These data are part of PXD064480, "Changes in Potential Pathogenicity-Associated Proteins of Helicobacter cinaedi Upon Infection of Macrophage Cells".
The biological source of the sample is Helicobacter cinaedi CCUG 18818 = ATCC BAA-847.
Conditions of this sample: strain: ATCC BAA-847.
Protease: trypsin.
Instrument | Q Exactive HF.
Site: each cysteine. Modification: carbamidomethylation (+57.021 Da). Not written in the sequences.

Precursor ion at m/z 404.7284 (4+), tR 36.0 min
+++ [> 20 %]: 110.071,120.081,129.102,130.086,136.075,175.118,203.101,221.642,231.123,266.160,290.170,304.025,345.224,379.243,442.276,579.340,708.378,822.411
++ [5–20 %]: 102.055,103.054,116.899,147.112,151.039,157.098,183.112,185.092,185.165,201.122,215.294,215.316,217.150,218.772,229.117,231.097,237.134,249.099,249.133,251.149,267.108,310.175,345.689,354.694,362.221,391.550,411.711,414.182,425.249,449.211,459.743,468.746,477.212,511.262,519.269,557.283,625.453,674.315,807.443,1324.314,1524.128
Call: KHIVTTEVEHPAVR 0.99
PTMs: none
Chemical formula: C71H118N22O21
Calculated monoisotopic mass: 1614.8842 Da
Mass error: +0.2 ppm
Share of listed intensity explained: 55%
Backbone bonds with an ion: 10 of 13
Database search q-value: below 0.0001
Protein: cysteine desulfurase (nifS, A0AAI8QG93)
Location: 94-107
Observed mass: 1614.884 Da
Assigned peaks: 442.276: y4, 110.071: H immonium, 579.340: y5, 290.170: y5 2+, 379.243: b3, 708.378: y6, 221.642: y4 2+, 345.224: y3, 175.118: y1, 266.160: b2, 203.101: int(TT), 459.743: y8-H2O 2+, 231.097: int(TE), 249.133: b2-NH3, 249.099: int(EH-H2O), 807.443: y7, 362.221: b3-NH3, 519.269: y9 2+, 267.108: int(EH), 185.092: int(TT-H2O), 468.746: y8 2+, 229.117: int(EV), 183.112: int(VT-H2O), 354.694: y6 2+, 345.689: y6-H2O 2+, 201.122: int(VT), 425.249: y4-NH3, 251.149: int(HI), 102.055: E immonium